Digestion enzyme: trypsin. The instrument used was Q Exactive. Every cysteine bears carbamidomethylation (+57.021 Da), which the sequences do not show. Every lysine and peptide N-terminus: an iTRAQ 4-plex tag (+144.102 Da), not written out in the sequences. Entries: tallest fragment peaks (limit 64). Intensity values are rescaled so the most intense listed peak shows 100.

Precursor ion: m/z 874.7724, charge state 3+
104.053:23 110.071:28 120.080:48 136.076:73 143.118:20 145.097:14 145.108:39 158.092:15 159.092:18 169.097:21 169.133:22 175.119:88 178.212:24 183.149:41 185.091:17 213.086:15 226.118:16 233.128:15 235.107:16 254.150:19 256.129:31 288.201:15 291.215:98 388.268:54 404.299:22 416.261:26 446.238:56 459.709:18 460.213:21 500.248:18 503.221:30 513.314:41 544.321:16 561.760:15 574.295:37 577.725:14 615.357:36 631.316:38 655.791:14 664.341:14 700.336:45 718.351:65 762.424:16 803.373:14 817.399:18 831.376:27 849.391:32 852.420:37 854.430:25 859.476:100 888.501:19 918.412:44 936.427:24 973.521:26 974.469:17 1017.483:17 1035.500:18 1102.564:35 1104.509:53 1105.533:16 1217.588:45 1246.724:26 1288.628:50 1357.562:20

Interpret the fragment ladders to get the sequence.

Neutral precursor mass: 2621.295 Da, from m/z 874.7724 at charge 3+.

y series (read from the C-terminus; start 19.018, water plus a proton):
y1 175.119: +156.101 = R
y2 288.201: +113.082 = L/I
y 416.261: +128.060 = a gap (could be Q, or A + G, in either order)
y 544.321: +128.060 = Q
y 615.357: +71.036 = A
y 762.424: +147.067 = F
y 859.476: +97.052 = P
y 973.521: +114.045 = N
y 1102.564: +129.043 = E
y 1217.588: +115.024 = D
y 1288.628: +71.040 = A
From the last y ion to the intact peptide (MH+): 1333.67 = an open gap

b ladder, starting at 1.007 for a proton, read from the N-terminus:
b 446.238: +445.231 = an open gap
b 574.295: +128.057 = a gap (could be Q, or A + G, in either order)
b 631.316: +57.021 = G
b 718.351: +87.035 = S
b 849.391: +131.040 = M
b 936.427: +87.036 = S
b 1035.500: +99.073 = V

Joining the ladders at b 1035.500 and y 1288.628: 299.18 = a gap (could be L/I + W, in either order)

Putting the steps together: [gap 445.231][gap 128.057]GSMSV[gap 299.18]ADENPFAQ[gap 128.060]LR. This is not a full sequence. Read L as L or I.

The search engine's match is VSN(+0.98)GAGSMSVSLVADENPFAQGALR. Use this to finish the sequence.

445.231 Da is (+144.10)-VSN(+0.98), whose residues add up to 445.229.
128.057 Da is GA, whose residues add up to 128.059.
299.18 Da is SLV, whose residues add up to 299.185.
128.060 Da is GA, whose residues add up to 128.059.
Total: 2621.288 Da calculated, 2621.295 Da from the precursor.

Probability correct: 95%
Peak identities:
175.119	y1+ +R
288.201	y2+ +L
416.261	y4+ +GA
544.321	y5+ +Q
615.357	y6+ +A
762.424	y7+ +F
859.476	y8+ +P
973.521	y9+ +N
1102.564	y10+ +E
1217.588	y11+ +D
1288.628	y12+ +A
446.238	b3+ +VSN(+0.98)
574.295	b5+ +GA
631.316	b6+ +G
718.351	b7+ +S
849.391	b8+ +M
936.427	b9+ +S
1035.500	b10+ +V
158.092	y1-NH3+
700.336	b7-H2O+
831.376	b8-H2O+
918.412	b9-H2O+
1017.483	b10-H2O+
1104.509	b11-H2O+
104.053	imm(M)
120.080	imm(F)
145.108	intact tag